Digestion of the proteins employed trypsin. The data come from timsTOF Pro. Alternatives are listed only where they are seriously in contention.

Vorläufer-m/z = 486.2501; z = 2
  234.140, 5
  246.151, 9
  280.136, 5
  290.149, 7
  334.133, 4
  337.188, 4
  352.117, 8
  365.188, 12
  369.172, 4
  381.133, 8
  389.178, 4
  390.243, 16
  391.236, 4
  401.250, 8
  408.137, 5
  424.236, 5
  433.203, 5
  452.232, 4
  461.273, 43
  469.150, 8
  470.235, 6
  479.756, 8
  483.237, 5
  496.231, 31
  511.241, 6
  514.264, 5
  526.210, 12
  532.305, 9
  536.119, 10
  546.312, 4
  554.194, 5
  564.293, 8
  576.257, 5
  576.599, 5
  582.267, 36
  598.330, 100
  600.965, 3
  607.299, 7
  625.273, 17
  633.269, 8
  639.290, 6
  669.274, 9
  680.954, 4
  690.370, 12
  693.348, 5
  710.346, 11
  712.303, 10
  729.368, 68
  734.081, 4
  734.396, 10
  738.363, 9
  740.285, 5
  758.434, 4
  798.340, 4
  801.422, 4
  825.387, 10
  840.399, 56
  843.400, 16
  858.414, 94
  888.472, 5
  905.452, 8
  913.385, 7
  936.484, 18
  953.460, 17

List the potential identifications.
  IEMHAGVSK (prob. 99%)

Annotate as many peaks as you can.
y7(2+) 365.188, y5 461.273, a4 483.237, b4 511.241, b5 582.267, y6 598.330, b6 639.290, y7 729.368, b7 738.363, b8 825.387, y8-H2O 840.399, y8 858.414